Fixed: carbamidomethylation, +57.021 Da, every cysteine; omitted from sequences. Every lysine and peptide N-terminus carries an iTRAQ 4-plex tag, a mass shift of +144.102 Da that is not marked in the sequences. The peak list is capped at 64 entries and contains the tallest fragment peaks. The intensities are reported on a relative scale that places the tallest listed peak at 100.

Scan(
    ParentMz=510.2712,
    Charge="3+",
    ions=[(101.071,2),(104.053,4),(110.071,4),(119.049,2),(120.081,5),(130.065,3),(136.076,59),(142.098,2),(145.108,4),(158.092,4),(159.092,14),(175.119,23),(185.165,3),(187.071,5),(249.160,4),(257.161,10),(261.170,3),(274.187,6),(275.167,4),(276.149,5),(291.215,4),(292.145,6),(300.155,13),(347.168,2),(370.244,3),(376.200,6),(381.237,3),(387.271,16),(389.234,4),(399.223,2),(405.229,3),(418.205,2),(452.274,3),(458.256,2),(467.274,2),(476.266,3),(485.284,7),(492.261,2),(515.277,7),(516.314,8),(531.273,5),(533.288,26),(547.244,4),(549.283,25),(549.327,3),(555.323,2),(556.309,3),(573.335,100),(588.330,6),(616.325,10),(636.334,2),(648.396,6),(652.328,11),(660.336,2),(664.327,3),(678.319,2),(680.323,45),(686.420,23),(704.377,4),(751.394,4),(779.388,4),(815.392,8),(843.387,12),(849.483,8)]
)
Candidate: MISGM(ox)YLGEIVR, 85%; else M(ox)ISGMYLGEIVR, 10%
Positional isomers that this scan does not fully resolve.
Formula: C64[13C]3H113N16[15N]O19S2 | Precursor mass error: +0.4 ppm | Intensity explained: 74% | Cleavages seen: 11 of 11 | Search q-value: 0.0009 | Neutral mass: 1527.792 Da | Order not shown by the fragments: none
Identified fragments (top candidate): y1 +R (175.119), y2 +V (274.187), y3 +I (387.271), y4 +E (516.314), y5 +G (573.335), y6 +L (686.420), y7 +Y (849.483), b1 +M (276.149), b2 +I (389.234), b3 +S (476.266), b4 +G (533.288), b5 +M(ox) (680.323), b6 +Y (843.387), y1-NH3 (158.092), y2-NH3 (257.161), y3-NH3 (370.244), y5-H2O (555.323), y5-NH3 (556.309), b3-H2O (458.256), b4-H2O (515.277), b5-CH4SO (616.325), b6-CH4SO (779.388), a5 (652.328), a6 (815.392), int(GE) (187.071), int(LGE) (300.155), int(GEIV) (399.223), imm(M) (104.053), imm(Y) (136.076), intact tag (145.108)

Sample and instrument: The sample was sourced from Mus musculus. Sample details: material: sperm; itraq mix: Cmtm4 knockout and wild type. The digest was prepared with trypsin. Data were collected on Q Exactive.